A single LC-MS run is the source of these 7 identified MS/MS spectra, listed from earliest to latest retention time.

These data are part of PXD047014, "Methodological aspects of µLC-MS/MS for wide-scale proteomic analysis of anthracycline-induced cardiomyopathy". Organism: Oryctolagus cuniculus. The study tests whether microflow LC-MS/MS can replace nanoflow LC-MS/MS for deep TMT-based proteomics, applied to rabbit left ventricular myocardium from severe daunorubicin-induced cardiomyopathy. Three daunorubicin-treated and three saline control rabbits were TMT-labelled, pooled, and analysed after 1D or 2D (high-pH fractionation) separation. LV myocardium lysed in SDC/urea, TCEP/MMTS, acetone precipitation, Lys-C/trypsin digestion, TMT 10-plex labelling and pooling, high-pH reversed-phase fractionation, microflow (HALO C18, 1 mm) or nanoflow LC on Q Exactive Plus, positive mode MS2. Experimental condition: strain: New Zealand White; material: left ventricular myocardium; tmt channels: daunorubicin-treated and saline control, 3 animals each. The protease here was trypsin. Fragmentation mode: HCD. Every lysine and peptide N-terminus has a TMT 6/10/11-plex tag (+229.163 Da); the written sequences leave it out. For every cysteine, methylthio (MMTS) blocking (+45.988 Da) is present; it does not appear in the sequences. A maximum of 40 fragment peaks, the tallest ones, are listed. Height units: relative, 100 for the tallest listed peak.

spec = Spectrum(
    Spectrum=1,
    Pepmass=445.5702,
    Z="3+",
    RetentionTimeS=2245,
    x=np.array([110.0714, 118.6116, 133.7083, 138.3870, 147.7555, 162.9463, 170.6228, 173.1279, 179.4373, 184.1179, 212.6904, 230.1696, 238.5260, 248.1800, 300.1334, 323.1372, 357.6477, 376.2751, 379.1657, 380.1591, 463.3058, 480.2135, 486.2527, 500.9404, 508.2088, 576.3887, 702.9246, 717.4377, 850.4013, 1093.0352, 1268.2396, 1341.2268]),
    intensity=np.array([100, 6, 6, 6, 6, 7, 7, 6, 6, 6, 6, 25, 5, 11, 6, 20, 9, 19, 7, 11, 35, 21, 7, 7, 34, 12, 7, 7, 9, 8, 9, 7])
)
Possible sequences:
1) CEHNLSK (99%)
Ion assignments: 110.0714 [immonium H]; 230.1696 [intact tag]; 323.1372 [b3++]; 376.2751 [y1]; 379.1657 [b1]; 380.1591 [b4++]; 463.3058 [y2]; 480.2135 [b6++]; 508.2088 [b2]; 576.3887 [y3]

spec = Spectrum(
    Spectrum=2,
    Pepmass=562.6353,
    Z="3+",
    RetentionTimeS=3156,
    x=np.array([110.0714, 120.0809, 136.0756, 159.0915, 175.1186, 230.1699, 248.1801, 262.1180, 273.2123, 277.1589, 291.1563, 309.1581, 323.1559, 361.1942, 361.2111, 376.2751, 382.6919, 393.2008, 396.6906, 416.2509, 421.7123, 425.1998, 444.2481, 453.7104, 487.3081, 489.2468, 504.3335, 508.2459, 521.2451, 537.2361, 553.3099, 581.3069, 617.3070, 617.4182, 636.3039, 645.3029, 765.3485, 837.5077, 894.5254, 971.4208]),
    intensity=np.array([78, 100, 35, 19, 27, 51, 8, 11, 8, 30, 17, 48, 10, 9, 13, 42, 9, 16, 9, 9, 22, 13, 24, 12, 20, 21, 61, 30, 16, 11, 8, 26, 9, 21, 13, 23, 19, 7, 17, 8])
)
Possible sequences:
1) MM[Oxidation]HFGGYIQK (95%)
Ion assignments: 110.0714 [immonium H]; 120.0809 [immonium F]; 136.0756 [immonium Y]; 230.1699 [intact tag]; 262.1180 [internal FGG]; 323.1559 [b3++]; 361.2111 [b1]; 376.2751 [y1]; 396.6906 [b4++]; 425.1998 [b5++]; 444.2481 [b2-CH4SO]; 453.7104 [b6++]; 487.3081 [y2-NH3]; 504.3335 [y2]; 508.2459 [b2]; 581.3069 [b3-CH4SO]; 617.3070 [a3]; 617.4182 [y3]; 645.3029 [b3]; 837.5077 [y5]; 894.5254 [y6]

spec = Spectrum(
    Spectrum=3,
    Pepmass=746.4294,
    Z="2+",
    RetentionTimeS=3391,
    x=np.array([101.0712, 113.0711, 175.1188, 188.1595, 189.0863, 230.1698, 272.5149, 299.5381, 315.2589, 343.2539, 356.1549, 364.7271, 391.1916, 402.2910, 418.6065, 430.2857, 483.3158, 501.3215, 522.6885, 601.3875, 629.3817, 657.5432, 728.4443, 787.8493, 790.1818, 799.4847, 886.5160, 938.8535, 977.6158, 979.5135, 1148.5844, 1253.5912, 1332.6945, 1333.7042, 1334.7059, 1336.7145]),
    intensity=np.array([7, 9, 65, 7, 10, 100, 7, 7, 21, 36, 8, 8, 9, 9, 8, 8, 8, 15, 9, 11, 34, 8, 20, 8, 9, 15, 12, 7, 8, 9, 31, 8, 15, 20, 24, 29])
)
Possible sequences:
1) LSAQVASLTSER via the M+1 peak (90%)
Ion assignments: 101.0712 [immonium Q]; 175.1188 [y1]; 189.0863 [internal TS]; 230.1698 [intact tag]; 315.2589 [a1]; 343.2539 [b1]; 391.1916 [y3]; 402.2910 [a2]; 430.2857 [b2]; 483.3158 [b3-H2O]; 501.3215 [b3]; 601.3875 [a4]; 629.3817 [b4]; 728.4443 [b5]; 799.4847 [b6]; 886.5160 [b7]; 1148.5844 [y11]

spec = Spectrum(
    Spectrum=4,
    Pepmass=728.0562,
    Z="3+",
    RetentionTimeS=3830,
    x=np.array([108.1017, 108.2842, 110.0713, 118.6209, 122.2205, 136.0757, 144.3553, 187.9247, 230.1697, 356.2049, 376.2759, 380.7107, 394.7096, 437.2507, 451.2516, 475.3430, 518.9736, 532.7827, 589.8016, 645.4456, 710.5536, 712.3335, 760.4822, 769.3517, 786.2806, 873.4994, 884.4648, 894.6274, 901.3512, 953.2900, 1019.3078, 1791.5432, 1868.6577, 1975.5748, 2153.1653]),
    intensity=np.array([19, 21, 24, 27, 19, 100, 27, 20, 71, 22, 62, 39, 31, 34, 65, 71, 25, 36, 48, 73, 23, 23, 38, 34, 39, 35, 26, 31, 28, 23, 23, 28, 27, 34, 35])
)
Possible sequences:
1) RGPCVIYNEDN[Deamidated]GIVK (90%)
Ion assignments: 136.0757 [immonium Y]; 230.1697 [intact tag]; 376.2759 [y1]; 394.7096 [b5++]; 451.2516 [b6++]; 475.3430 [y2]; 532.7827 [b7++]; 589.8016 [b8++]; 645.4456 [y4]; 760.4822 [y5]; 769.3517 [b11++]; 884.4648 [b6-NH3]

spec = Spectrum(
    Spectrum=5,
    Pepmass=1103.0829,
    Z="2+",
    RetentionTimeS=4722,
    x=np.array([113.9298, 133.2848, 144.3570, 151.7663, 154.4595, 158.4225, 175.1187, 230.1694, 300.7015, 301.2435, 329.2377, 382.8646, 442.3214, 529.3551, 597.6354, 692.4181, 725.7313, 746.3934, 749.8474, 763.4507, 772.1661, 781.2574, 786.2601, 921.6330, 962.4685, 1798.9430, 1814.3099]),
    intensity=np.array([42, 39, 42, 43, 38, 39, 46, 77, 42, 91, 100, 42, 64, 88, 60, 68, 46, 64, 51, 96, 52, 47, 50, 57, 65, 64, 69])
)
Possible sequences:
1) VLSYAPGPLDTDMQQLAR via the M+1 peak (90%)
Ion assignments: 175.1187 [y1]; 230.1694 [intact tag]; 301.2435 [a1]; 329.2377 [b1]; 442.3214 [b2]; 529.3551 [b3]; 692.4181 [b4]; 746.3934 [y6]; 763.4507 [b5]; 962.4685 [y8]

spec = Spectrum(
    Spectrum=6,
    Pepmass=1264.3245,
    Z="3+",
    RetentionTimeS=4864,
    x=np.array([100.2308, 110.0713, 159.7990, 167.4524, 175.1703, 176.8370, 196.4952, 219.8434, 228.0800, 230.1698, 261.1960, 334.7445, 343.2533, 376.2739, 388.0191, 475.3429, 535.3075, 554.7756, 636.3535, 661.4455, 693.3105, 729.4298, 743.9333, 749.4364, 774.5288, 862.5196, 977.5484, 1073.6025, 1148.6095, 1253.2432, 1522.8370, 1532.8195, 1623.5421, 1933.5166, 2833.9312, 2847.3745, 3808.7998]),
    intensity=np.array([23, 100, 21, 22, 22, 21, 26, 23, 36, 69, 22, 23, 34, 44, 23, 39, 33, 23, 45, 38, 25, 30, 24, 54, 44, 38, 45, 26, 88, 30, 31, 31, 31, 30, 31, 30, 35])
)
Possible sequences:
1) AAYTIIN[Deamidated]GNPGQSFEIHTNPQTNEGMLSVVK via the M+1 peak (90%)
Ion assignments: 110.0713 [immonium H]; 230.1698 [intact tag]; 376.2739 [y1]; 475.3429 [y2]; 535.3075 [b3]; 636.3535 [b4]; 661.4455 [y4]; 749.4364 [b5]; 774.5288 [y5]; 862.5196 [b6]; 977.5484 [b7]; 1148.6095 [b9]

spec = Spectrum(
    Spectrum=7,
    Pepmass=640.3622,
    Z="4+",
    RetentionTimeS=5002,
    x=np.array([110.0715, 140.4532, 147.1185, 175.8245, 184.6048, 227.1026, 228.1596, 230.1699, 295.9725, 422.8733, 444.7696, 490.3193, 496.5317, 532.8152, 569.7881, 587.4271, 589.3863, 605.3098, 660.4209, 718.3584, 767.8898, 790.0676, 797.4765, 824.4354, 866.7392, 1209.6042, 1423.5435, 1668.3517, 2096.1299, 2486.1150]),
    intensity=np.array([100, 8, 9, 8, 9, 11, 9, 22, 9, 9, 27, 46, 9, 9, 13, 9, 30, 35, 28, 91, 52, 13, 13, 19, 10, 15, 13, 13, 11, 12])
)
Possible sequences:
1) KWDTCAPEVILHAVGGK via the M+1 peak (99%)
Ion assignments: 110.0715 [immonium H]; 227.1026 [internal PE]; 230.1699 [intact tag]; 444.7696 [b3++]; 490.3193 [y3]; 569.7881 [b5++]; 587.4271 [b1]; 589.3863 [y4]; 605.3098 [b6++]; 660.4209 [y5]; 718.3584 [b8++]; 767.8898 [b9++]; 797.4765 [y6]; 824.4354 [b10++]; 1209.6042 [b6]